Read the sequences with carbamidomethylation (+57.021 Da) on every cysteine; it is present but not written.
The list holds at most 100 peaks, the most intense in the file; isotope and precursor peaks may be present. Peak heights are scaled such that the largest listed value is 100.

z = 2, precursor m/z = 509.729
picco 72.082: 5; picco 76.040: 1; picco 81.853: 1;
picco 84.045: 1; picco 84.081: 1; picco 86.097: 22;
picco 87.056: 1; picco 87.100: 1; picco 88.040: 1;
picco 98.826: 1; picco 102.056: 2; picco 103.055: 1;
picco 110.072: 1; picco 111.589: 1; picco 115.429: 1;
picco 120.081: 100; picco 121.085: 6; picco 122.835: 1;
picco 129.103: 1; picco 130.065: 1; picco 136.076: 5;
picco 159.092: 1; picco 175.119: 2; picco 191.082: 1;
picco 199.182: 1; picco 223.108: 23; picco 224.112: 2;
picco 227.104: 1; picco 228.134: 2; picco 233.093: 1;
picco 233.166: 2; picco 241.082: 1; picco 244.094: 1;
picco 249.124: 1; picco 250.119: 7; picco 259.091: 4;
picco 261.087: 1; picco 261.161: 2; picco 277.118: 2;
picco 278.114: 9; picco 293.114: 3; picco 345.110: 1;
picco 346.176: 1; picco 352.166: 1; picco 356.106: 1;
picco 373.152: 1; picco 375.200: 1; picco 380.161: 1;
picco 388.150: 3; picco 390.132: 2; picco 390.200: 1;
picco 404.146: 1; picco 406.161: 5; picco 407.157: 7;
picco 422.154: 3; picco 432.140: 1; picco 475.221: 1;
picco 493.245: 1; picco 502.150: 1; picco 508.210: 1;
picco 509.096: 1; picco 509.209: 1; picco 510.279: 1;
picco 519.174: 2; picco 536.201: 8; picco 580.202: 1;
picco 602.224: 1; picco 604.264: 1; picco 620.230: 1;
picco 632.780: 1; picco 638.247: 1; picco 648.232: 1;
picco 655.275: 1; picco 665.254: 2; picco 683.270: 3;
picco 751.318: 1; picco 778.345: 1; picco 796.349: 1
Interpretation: NYEEFLFG
Chance of being right: 99%
Mods: none
Molecular formula: C49H63N9O15
Calculated monoisotopic mass: 1017.4444 Da
Intensity explained: 87%
Source protein: Cut9 interacting protein Scn1 (SMACR_01680, A0A8S8ZYQ2)
Location: 415-422
Organism: Sordaria macrospora
Observed mass: 1017.443 Da
Residues the ladder does not order: N1-Y2
Assignments: 76.040 (y1), 84.045 (immonium E-H2O), 86.097 (immonium L/I), 87.056 (a1), 87.100 (immonium L/I iso1), 102.056 (immonium E), 120.081 (immonium F), 121.085 (immonium F iso1), 136.076 (immonium Y), 223.108 (y2), 224.112 (y2 iso1), 233.166 (int FL-CO), 241.082 (int EE-H2O), 249.124 (int EF-CO), 250.119 (a2), 259.091 (int EE), 261.087 (b2-NH3), 261.161 (int FL), 277.118 (int EF), 278.114 (b2), 293.114 (int YE), 388.150 (int EEF-H2O), 390.132 (b3-NH3), 404.146 (int YEE-H2O), 406.161 (int EEF), 407.157 (b3), 422.154 (int YEE), 519.174 (b4-NH3), 536.201 (b4), 655.275 (a5), 665.254 (b5-H2O), 683.270 (b5), 778.345 (b6-H2O), 796.349 (b6)

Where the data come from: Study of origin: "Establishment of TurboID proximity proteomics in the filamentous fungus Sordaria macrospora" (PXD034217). Sample organism: Sordaria macrospora. Recorded for this sample: material: mycelium; medium: Sordaria Westergaard's medium with 50 nM biotin and 40 mg/L arginine; time: 4 days growth; treatment: biotin boost 10 µM, 30 min; extract: biotin affinity purification (Strep-Tactin). Cleavage enzyme: trypsin. Acquisition instrument: Q Exactive HF. Peaks come from MaxQuant's processed lists, in which most multiply charged fragments are given as 1+.